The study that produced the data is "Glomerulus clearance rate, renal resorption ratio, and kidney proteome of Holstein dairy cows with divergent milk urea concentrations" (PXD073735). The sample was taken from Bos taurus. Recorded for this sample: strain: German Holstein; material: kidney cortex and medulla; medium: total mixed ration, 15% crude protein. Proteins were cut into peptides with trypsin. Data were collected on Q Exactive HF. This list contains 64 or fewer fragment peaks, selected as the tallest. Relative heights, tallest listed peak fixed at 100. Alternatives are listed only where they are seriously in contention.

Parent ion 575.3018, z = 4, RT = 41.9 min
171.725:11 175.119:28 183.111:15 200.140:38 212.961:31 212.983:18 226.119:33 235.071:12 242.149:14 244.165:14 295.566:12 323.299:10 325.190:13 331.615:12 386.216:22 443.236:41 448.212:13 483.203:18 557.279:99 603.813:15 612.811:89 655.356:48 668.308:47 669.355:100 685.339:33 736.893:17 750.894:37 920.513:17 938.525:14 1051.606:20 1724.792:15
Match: KLISVDTEHSNIYLQNGPNR
Posterior probability: 0.90
Modifications: none
Chemical formula: C99H160N30O33
Theoretical neutral mass: 2297.1764 Da
Precursor mass error: +0.7 ppm
Matched intensity: 58%
Bonds covered: 8 of 19
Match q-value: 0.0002
From protein: ferroxidase (CP, A0A3Q1NJB1)
Taxon: Bos taurus
Neutral mass: 2297.178 Da
Ion assignments:
y1	175.12
int. LQ	242.15
y3	386.22
y4	443.24
y5	557.28
b11-H2O^2+	603.81
b11^2+	612.81
y6-NH3	668.31
b12^2+	669.36
y6	685.34
b13^2+	750.89